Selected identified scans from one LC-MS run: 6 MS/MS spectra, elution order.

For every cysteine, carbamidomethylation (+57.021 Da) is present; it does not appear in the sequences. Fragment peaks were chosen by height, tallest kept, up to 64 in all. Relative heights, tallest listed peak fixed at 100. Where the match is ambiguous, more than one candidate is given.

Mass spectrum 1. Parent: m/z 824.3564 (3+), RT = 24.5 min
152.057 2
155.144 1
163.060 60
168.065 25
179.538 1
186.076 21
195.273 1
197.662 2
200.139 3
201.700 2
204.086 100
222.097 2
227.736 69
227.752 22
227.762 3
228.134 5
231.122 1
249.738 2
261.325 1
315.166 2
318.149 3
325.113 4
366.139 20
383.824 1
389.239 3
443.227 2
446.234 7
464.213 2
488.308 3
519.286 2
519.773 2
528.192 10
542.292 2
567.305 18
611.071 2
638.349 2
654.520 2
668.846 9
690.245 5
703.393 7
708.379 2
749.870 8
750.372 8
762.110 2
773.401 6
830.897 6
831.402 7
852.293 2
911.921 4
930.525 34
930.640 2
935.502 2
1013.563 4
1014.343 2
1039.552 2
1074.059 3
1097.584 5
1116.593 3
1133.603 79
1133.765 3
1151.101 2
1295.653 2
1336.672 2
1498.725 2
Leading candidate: N(HexNAc2Hex7)ISQVLEK
Certainty: 0.90
Modified residues: an N-glycan of composition HexNAc2Hex7 on N1
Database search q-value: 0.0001
Interpreted peaks: HexNAc-2H2O 168.065; HexNAc-H2O 186.076; a2 200.139; HexNAc 204.086; b2 228.134; b3 315.166; HexHexNAc 366.139; y3 389.239; b4 443.227; Y2+++ 446.234; y4 488.308; Hex2HexNAc 528.192; b5 542.292; Y1++ 567.305; b6-NH3 638.349; Y2++ 668.846; y6 703.393; Y3++ 749.870; Y3++ isotope 750.372; Y4++ 830.897; Y4++ isotope 831.402; Y5++ 911.921; Y0 930.525; Y1 1133.603; Y2 1336.672; Y3 1498.725

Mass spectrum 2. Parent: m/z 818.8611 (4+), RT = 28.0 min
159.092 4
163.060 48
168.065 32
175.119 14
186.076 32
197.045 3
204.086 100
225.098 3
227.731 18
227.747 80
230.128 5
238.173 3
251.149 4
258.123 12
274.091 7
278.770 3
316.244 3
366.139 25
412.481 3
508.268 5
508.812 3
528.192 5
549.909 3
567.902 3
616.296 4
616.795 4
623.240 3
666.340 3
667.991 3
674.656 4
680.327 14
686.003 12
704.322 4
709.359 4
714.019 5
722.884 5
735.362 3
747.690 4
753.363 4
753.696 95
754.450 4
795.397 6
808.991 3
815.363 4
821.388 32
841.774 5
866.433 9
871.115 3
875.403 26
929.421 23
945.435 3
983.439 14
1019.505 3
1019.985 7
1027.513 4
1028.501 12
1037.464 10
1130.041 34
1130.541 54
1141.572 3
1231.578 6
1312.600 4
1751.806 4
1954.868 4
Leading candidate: WALHSASVSHN(HexNAc2Hex5)ASAFTVDR
Certainty: 0.90
Modified residues: an N-glycan of composition HexNAc2Hex5 on N11
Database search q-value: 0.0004
Interpreted peaks: imm W 159.092; HexNAc-2H2O 168.065; y1 175.119; HexNAc-H2O 186.076; HexNAc 204.086; int HS 225.098; a2 230.128; int LH 251.149; b2 258.123; HexHexNAc 366.139; b4 508.268; Hex2HexNAc 528.192; Y2++++ 616.296; b6 666.340; Y0+++ 686.003; b7-H2O 735.362; b7 753.363; Y1+++ 753.696; y7 795.397; Y2+++ 821.388; y8 866.433; Y3+++ 875.403; Y4+++ 929.421; Y5+++ 983.439; Y0++ 1028.501; Y1++ 1130.041; Y1++ isotope 1130.541; Y2++ 1231.578; Y3++ 1312.600

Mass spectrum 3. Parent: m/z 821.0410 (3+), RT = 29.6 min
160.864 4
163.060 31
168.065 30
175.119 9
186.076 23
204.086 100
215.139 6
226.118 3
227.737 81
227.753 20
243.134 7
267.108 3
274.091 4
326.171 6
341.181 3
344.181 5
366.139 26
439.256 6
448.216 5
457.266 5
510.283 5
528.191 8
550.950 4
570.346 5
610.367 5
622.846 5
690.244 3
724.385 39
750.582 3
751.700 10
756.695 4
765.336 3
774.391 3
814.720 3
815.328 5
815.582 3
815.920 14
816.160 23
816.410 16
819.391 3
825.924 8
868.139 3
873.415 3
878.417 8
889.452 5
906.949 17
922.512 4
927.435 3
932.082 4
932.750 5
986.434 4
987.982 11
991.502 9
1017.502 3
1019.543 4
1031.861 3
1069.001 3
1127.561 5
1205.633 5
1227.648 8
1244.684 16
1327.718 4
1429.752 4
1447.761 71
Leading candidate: IETILLN(HexNAc2Hex5)GTDR
Certainty: 0.90
Modified residues: an N-glycan of composition HexNAc2Hex5 on N7
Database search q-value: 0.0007
Interpreted peaks: HexNAc-2H2O 168.065; y1 175.119; HexNAc-H2O 186.076; HexNAc 204.086; a2 215.139; b2 243.134; b3-H2O 326.171; b3 344.181; HexHexNAc 366.139; b4-H2O 439.256; y4 448.216; b4 457.266; Hex2HexNAc 528.191; Y2+++ 550.950; b5 570.346; Y0++ 622.846; Y1++ 724.385; Y2++ 825.924; Y3++ 906.949; Y4++ 987.982; Y5++ 1069.001; Y0 1244.684; Y1 1447.761

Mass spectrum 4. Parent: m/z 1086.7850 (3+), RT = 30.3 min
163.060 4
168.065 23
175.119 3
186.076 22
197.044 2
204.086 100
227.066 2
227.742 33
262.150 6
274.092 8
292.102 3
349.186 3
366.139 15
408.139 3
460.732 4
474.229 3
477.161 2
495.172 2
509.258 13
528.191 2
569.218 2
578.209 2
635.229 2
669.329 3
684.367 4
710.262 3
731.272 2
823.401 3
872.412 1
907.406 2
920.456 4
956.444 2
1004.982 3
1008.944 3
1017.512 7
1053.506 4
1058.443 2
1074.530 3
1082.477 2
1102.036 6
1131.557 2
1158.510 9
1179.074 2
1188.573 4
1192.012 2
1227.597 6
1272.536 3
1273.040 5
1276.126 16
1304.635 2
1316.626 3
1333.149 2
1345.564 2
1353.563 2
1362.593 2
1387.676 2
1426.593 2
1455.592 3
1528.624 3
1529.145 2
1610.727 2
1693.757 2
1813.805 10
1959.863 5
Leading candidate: FENQTCFPLPDSR plus an N-glycan near 1648 Da; its composition is open
Certainty: 0.90
Interpreted peaks: HexNAc-2H2O 168.065; y1 175.119; HexNAc-H2O 186.076; HexNAc 204.086; y2 262.150; HexHexNAc 366.139; y4 474.229; Hex2HexNAc 528.191; y6 684.367; Y1++ 907.406; Y2++ 1008.944; y11-H2O 1316.626; Y0 1610.727; Y1 1813.805; Y1+Fuc 1959.863

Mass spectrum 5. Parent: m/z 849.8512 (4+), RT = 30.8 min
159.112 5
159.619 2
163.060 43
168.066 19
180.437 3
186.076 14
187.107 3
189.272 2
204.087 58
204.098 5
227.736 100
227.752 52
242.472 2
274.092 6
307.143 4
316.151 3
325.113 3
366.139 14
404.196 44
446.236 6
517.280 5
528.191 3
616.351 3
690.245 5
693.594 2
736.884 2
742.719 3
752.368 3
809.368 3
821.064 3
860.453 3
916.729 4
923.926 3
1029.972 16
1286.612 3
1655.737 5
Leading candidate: SVEFTSCN(HexNAc2Hex7)DTVVIPCK
Certainty: 0.90
Modified residues: an N-glycan of composition HexNAc2Hex7 on N8
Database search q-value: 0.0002
Interpreted peaks: a2 159.112; HexNAc-2H2O 168.066; HexNAc-H2O 186.076; b2 187.107; HexNAc 204.087; y2 307.143; b3 316.151; HexHexNAc 366.139; y3 404.196; y4 517.280; Hex2HexNAc 528.191; y5 616.351; Y5+++ 916.729; Y1++ 1029.972

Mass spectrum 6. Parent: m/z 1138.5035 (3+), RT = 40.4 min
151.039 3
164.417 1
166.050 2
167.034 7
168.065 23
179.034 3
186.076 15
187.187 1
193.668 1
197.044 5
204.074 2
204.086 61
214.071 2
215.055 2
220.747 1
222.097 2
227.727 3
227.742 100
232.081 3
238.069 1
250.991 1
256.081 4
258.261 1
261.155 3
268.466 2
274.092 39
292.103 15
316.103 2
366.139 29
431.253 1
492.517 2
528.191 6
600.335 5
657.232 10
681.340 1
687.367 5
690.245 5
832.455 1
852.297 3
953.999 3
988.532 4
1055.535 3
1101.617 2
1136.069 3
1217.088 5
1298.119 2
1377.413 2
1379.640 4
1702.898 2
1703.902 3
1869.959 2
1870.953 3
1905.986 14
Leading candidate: N(HexNAc3Hex5NeuAc1)CTLLLSTLSPELGGK
Certainty: 0.90
Modified residues: an N-glycan of composition HexNAc3Hex5NeuAc1 on N1
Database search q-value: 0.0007
Interpreted peaks: HexNAc-2H2O 168.065; HexNAc-H2O 186.076; HexNAc 204.086; y3 261.155; NeuAc-H2O 274.092; NeuAc 292.103; HexHexNAc 366.139; Hex2HexNAc 528.191; y6 600.335; HexHexNAcNeuAc 657.232; y7 687.367; y10 988.532; y11 1101.617; Y3++ 1136.069; Y4++ 1217.088; Y5++ 1298.119; Y0 1702.898; Y0 isotope 1703.902; Y1 1905.986

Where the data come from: The peptides result from digestion with trypsin. Acquired with HCD fragmentation.